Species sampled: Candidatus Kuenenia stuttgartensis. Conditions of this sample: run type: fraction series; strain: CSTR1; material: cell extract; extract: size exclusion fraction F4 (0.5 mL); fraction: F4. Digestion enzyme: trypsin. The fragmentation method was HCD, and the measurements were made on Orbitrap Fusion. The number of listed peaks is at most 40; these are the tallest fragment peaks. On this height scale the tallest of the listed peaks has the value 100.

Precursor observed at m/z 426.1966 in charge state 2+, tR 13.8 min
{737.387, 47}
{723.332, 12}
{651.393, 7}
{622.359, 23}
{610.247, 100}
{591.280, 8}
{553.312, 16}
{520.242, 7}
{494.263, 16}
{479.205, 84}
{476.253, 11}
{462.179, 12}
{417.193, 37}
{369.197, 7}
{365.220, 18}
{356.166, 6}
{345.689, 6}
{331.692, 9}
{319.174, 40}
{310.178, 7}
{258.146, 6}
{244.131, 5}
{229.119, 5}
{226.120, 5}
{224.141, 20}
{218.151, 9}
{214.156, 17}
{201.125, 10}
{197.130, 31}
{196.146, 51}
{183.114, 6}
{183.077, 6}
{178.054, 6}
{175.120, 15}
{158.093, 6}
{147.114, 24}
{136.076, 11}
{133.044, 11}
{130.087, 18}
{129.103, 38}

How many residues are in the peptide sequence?
It contains 7 residues.

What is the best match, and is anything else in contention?
QLMC(+57.02)GSR, probability 0.99

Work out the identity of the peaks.
175.12 y1, 319.17 y3, 479.21 y4, 610.25 y5, 723.33 y6, 158.09 y1-17, 462.18 y4-17, 224.14 b2-18, 356.17 b3-17, 214.16 a2, 417.19 parent-18^2, 133.04 imm(C(cam))

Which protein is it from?
Glutamate synthase (NADPH) large chain (KsCSTR_24380, Q1Q3W5, Kuenenia stuttgartiensis), residues 477 to 483.

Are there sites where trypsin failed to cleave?
Zero.